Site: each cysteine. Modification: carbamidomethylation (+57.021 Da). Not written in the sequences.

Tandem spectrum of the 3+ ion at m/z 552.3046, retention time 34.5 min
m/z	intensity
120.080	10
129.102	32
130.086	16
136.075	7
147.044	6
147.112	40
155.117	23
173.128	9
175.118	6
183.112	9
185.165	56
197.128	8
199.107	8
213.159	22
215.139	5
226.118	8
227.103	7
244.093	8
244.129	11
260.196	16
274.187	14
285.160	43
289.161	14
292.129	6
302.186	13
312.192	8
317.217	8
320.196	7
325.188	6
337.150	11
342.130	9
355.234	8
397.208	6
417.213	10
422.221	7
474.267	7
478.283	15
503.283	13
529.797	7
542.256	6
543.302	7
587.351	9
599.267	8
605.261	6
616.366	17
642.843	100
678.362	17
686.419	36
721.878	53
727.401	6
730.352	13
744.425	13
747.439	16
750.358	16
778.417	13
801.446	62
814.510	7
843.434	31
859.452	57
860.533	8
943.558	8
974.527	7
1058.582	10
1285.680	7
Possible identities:
* VLSAPEDEKVIAEVR, probability 99%
Mods: none | Formula: C72H123N19O25 | Calculated mass: 1653.8938 Da | Matched intensity: 36% | Bond coverage: 12 of 14 | Residues whose order the peaks leave open: P5-E6, A12-E13
Ion assignments: y1 at 175.118; a2 at 185.165; b2 at 213.159; y2 at 274.187; int. PED at 342.130; y4 at 474.267; y9++ at 529.797; y5 at 587.351; int. PEDEK at 599.267; y11++ at 642.843; y12++ at 678.362; y6 at 686.419; y13++ at 721.878; y14++ at 778.417; y7 at 814.510; y8 at 943.558; y9 at 1058.582
Probably mixed in: SGVDQLADAVK [z=2] - y1 at 147.112; b3 at 244.129; y3 at 317.217; y5 at 503.283; y6 at 616.366; y7 at 744.425; y8 at 859.452

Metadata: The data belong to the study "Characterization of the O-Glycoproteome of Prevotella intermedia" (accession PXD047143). The sample was sourced from Prevotella intermedia ATCC 25611 = DSM 20706. Experimental condition: strain: ATCC 25611. The proteins were cleaved with trypsin. Spectrometer: Orbitrap Fusion Lumos.